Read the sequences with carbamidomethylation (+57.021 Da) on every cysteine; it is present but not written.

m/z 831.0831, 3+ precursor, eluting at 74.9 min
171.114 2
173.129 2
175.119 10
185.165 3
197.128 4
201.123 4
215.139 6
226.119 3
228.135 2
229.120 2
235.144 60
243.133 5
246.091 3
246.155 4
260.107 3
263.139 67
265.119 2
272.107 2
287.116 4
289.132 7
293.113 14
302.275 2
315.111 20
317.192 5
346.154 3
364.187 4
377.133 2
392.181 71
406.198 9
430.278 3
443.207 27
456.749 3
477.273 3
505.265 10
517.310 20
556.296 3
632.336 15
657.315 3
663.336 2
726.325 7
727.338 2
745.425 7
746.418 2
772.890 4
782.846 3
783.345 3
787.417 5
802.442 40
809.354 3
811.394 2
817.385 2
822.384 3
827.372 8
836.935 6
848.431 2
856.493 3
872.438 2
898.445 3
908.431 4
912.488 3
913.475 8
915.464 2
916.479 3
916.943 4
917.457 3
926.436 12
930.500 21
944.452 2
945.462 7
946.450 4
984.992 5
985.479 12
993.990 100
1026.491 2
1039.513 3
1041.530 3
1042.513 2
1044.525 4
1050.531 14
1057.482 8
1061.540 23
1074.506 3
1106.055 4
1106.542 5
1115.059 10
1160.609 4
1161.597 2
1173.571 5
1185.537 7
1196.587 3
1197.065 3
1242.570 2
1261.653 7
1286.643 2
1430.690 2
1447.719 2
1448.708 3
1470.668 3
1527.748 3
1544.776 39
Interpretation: VYELPGCKPGETVMQGLDSLAAR
Posterior probability: 99%
Modified residues: only the fixed ones; Molecular formula: C107H175N29O35S2; Share of listed intensity explained: 82%; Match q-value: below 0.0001; Source protein: fructose-bisphosphate aldolase (FBA1, D7FPZ7); Protein positions: 167-189; Order taken from the database: G6-C7, G10-E11
Marked peaks:
y1	175.12
y2	246.16
y3	317.19
y4	430.28
y5	517.31
y6	632.34
y7	745.43
y8	802.44
y9	930.50
y10	1061.54
y11	1160.61
y12	1261.65
y14	1447.72
y15	1544.78
y15(2+)	772.89
y16(2+)	836.94
y18(2+)	945.46
y19(2+)	993.99
y20(2+)	1050.53
y21(2+)	1115.06
y22(2+)	1196.59
b2	263.14
b3	392.18
b4	505.27
b9	1044.53
b13	1430.69
y9-H2O	912.49
y9-NH3	913.48
y9-H2O(2+)	456.75
y15-NH3	1527.75
y17-NH3(2+)	908.43
y19-H2O(2+)	984.99
y19-NH3(2+)	985.48
y20-H2O(2+)	1041.53
y21-H2O(2+)	1106.06
y21-NH3(2+)	1106.54
b12-H2O(2+)	657.32
a2	235.14
a3	364.19
a4	477.27
int(GL)	171.11
int(TV-CO)	173.13
int(TV)	201.12
int(EL-CO)	215.14
int(LD)	229.12
int(EL)	243.13
int(MQ)	260.11
int(YE-CO)	265.12
int(CK)	289.13
int(YE)	293.11
int(PGC)	315.11
int(GCK)	346.15
int(YEL)	406.20
int(PGCK)	443.21

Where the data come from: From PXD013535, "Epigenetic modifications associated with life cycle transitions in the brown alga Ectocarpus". The sample was obtained from Ectocarpus siliculosus. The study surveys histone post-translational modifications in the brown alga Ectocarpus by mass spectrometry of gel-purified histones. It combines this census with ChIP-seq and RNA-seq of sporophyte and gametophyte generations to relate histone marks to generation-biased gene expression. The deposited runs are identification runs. The sample: strain: Ec32; material: histones from isolated nuclei; extract: acid-extracted histones, SDS-PAGE gel band, protease digest. Cleaved with trypsin. Precursors were fragmented using HCD; instrument: Q Exactive HF-X.